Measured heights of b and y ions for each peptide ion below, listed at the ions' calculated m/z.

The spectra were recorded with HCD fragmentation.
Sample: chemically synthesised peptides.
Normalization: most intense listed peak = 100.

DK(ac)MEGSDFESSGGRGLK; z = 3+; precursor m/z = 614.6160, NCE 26
147.113 2 y1
286.140 26 b2
381.217 2 y8++
417.180 6 b3
519.272 3 y10++
546.223 2 b4
576.786 2 y11++
620.302 2 y12++
648.813 24 y13++
674.394 2 y7
713.334 44 y14++
761.426 4 y8
778.854 100 y15++
890.469 2 y9
1037.537 1 y10

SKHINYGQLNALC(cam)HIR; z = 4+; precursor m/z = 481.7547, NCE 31
175.119 50 y1
213.135 6 y3++
216.134 9 b2
288.203 19 y2
290.664 8 b5++
293.150 15 y4++
332.852 2 y8+++
349.692 18 y5++
353.193 13 b3
372.195 7 b6++
385.211 21 y6++
400.706 12 b7++
409.547 4 b11+++
425.262 41 y3
442.232 38 y7++
464.735 25 b8++
466.277 12 b4
498.774 33 y8++
521.277 17 b9++
546.272 6 b14+++
562.803 7 y9++
570.295 9 y14+++
578.299 19 b10++
580.320 13 b5
585.293 100 y4
591.314 25 y10++
613.817 12 b11++
672.846 22 y11++
698.377 42 y5
743.383 8 b6
769.414 34 y6
800.405 4 b7
883.457 27 y7
928.464 8 b8
996.541 7 y8
1041.548 2 b9

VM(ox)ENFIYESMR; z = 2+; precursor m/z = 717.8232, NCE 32
175.119 19 y1
247.111 32 b2
306.159 5 y2
376.154 13 b3
393.191 22 y3
490.197 6 b4
522.234 20 y4
637.265 9 b5
668.289 6 y10++
685.297 75 y5
750.349 4 b6
798.381 57 y6
945.450 37 y7
1042.455 5 b8
1059.493 39 y8
1188.535 100 y9
1335.571 4 y10

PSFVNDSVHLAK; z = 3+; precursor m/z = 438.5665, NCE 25
147.113 21 y1
185.092 40 b2
218.150 23 y2
234.650 26 y4++
284.184 8 y5++
327.700 28 y6++
331.234 25 y3
332.160 21 b3
385.214 12 y7++
431.229 24 b4
442.235 28 y8++
468.293 67 y4
491.769 49 y9++
492.233 33 b9++
545.272 13 b5
548.775 20 b10++
565.304 64 y10++
567.361 31 y5
584.293 15 b11++
608.820 100 y11++
654.393 33 y6
660.299 31 b6
747.331 11 b7
769.420 36 y7
846.399 5 b8
883.463 91 y8
982.532 36 y9

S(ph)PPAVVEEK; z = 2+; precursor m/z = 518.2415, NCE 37
147.113 28 y1
276.155 29 y2
386.216 15 y7++
405.198 18 y3
434.742 14 y8++
504.266 31 y4
603.335 19 y5
674.372 54 y6
771.425 100 y7

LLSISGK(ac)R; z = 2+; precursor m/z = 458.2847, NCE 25
227.175 27 b2
314.207 8 b3
345.201 2 y6++
401.743 2 y7++
402.246 8 y3
489.278 30 y4
602.362 12 y5
689.394 100 y6
802.478 6 y7

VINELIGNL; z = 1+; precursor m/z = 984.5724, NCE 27
213.160 2 b2
246.145 2 y2
303.166 2 y3
327.203 6 b3
416.250 8 y4
456.245 63 b4
529.334 7 y5
569.329 100 b5
658.377 3 y6
682.413 39 b6
739.435 11 b7
772.420 4 y7
853.478 9 b8

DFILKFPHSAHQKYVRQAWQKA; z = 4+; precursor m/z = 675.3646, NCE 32
218.150 40 y2
263.103 100 b2
346.208 6 y3
376.187 58 b3
489.271 11 b4
499.777 4 b8++
532.288 6 y4
543.293 8 b9++
567.638 11 y14+++
613.324 23 y15+++
639.359 8 y10++
645.675 34 y16+++
647.341 6 b11++
694.698 25 y17+++
703.389 15 y11++
723.057 6 b18+++
731.383 9 y6
737.396 30 y18+++
764.434 11 b6
771.918 11 y12++
775.091 40 y19+++
775.417 60 b13++
785.083 13 b19+++
807.437 17 y13++
812.785 17 y20+++
827.769 17 b20+++
850.953 30 y14++
861.487 6 b7
870.468 6 b21+++
919.482 11 y15++
968.008 58 y16++
1041.543 19 y17++
1105.590 6 y18++
1149.616 4 y9

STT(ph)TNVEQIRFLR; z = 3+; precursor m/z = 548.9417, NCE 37
175.119 27 y1
189.087 15 b2
288.203 4 y2
296.190 2 y4++
352.732 3 y5++
416.761 23 y6++
435.271 9 y3
481.283 100 y7++
530.817 46 y8++
587.838 89 y9++
638.362 95 y10++
961.558 3 y7

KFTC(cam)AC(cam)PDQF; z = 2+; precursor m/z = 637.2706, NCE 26
166.086 34 y1
276.171 7 b2
294.145 12 y2
377.218 7 b3
384.662 3 b6++
490.702 6 b8++
506.225 41 y4
537.249 9 b4
608.286 22 b5
666.255 11 y5
768.317 100 b6
865.370 3 b7
980.396 30 b8
998.371 4 y8
1108.455 21 b9

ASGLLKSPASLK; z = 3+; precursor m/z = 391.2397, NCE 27
147.113 18 y1
159.076 24 b2
216.098 2 b3
260.197 6 y2
301.679 3 y6++
329.182 4 b4
347.229 10 y3
365.727 8 y7++
418.266 8 y4
422.269 18 y8++
442.266 1 b5
478.811 8 y9++
507.321 73 y10++
515.319 30 y5
550.837 100 y11++
602.351 52 y6
657.393 3 b7
730.446 32 y7
754.446 4 b8
843.530 13 y8

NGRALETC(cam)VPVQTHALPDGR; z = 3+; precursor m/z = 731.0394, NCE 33
175.119 7 y1
232.140 100 y2
321.172 3 b6++
328.173 1 b3
371.696 7 b7++
383.204 20 y7++
433.728 7 y8++
444.220 36 y4
451.711 6 b8++
497.757 6 y9++
501.245 7 b9++
512.294 6 b5
549.772 3 b10++
557.304 29 y5
595.817 32 y11++
628.341 51 y6
641.337 16 b6
645.352 3 y12++
713.859 3 b13++
725.367 22 y13++
742.384 16 b7
765.400 36 y7
782.388 12 b14++
817.907 14 b15++
866.448 39 y8
874.449 22 b16++
902.415 35 b8
980.489 12 b18++
994.506 26 y9
1001.483 77 b9
1093.575 10 y10
1190.628 45 y11
1197.604 14 b11
1325.663 9 b12
1426.711 7 b13

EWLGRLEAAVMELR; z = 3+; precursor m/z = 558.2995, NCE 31
175.119 9 y1
274.647 4 y4++
288.203 30 y2
316.129 5 b2
324.181 3 y5++
417.246 22 y3
548.286 69 y4
594.332 2 y10++
622.843 86 y11++
647.354 38 y5
679.385 100 y12++
718.392 18 y6
772.424 9 y13++
789.429 20 y7
884.462 2 b7
918.471 4 y8
1026.537 6 b9
1031.555 2 y9

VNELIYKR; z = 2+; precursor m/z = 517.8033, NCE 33
175.119 41 y1
214.119 52 b2
290.184 3 y4++
303.214 11 y2
343.161 46 b3
346.726 8 y5++
456.245 9 b4
466.277 64 y3
468.269 40 y7++
569.329 2 b5
579.361 98 y4
692.445 87 y5
821.488 100 y6
935.531 60 y7